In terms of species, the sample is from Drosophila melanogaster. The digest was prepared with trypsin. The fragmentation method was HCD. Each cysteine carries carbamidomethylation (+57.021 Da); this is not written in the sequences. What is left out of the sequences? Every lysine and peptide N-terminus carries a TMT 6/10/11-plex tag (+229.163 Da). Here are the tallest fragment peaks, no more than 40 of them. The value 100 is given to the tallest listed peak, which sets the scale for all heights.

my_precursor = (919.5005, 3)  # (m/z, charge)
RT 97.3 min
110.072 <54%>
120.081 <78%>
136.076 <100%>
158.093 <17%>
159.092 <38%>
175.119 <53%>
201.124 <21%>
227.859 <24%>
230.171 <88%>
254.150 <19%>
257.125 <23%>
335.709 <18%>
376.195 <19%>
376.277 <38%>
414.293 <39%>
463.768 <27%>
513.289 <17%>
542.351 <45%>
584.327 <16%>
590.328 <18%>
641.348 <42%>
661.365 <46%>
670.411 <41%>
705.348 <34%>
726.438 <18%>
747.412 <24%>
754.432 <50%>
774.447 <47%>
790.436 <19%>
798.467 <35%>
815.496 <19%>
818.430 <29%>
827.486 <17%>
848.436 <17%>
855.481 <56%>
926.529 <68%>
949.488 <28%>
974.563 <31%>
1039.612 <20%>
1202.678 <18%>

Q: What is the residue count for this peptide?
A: Number of residues: 23.

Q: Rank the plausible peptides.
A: ALQQQQIGTLEDLDSLIATINSR - 99%

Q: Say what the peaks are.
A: y(1) at 175.119; y(3) at 376.195; y(5) at 590.328; y(6) at 661.365; y(7) at 774.447; y(9) at 974.563; y(11) at 1202.678; b(2) at 414.293; b(3) at 542.351; b(4) at 670.411; b(5) at 798.467; b(6) at 926.529; b(7) at 1039.612; y(1)-NH3 at 158.093; cleaved tag at 230.171

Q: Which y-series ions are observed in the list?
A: y1, y3, y5, y6, y7, y9 and y11.

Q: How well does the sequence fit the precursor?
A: The calculated m/z equals 919.5046; accordingly, the error equals -4.4 ppm.

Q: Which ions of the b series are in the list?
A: b2, b3, b4, b5, b6 and b7.

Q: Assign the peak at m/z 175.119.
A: The peak at m/z 175.119 is y(1): the last residue (R), charge 1+.